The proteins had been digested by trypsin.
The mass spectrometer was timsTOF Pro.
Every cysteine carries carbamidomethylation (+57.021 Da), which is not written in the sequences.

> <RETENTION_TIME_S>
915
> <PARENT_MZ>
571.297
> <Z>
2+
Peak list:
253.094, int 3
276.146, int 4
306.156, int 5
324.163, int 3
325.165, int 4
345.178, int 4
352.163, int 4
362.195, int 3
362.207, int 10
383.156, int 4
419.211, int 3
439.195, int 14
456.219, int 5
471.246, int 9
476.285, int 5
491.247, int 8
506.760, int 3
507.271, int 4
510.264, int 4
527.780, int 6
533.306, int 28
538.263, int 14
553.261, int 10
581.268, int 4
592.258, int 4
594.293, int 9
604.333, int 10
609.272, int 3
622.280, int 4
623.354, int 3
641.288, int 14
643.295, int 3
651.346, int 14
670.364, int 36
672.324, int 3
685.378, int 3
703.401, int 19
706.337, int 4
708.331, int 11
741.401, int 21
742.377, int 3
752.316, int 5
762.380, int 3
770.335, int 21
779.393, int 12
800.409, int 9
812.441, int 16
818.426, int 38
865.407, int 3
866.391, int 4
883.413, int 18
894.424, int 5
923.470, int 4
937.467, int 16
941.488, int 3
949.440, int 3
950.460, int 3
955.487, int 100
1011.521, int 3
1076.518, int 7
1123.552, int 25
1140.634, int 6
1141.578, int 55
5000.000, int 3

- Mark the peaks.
  362.207: y3 +NTK
491.247: y4 +E
604.333: y5 +L
703.401: y6 +V
818.426: y7 +D
955.487: y8 +H
527.780: y9++ +V
324.163: b3 +SVH
439.195: b4 +D
538.263: b5 +V
651.346: b6 +L
894.424: b8 +EN
345.178: y3-NH3
800.409: y7-H2O
937.467: y8-H2O
306.156: b3-H2O
762.380: b7-H2O
623.354: a6
253.094: int HD
352.163: int VHD

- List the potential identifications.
  SVHDVLENTK (0.99)

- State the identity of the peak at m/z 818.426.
  m/z 818.426 is labelled y7, which refers to the last 7 residues (DVLENTK), charge 1+.

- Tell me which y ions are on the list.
  y3, y4, y5, y6, y7, y8 and y9.

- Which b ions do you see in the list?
  b3, b4, b5, b6 and b8.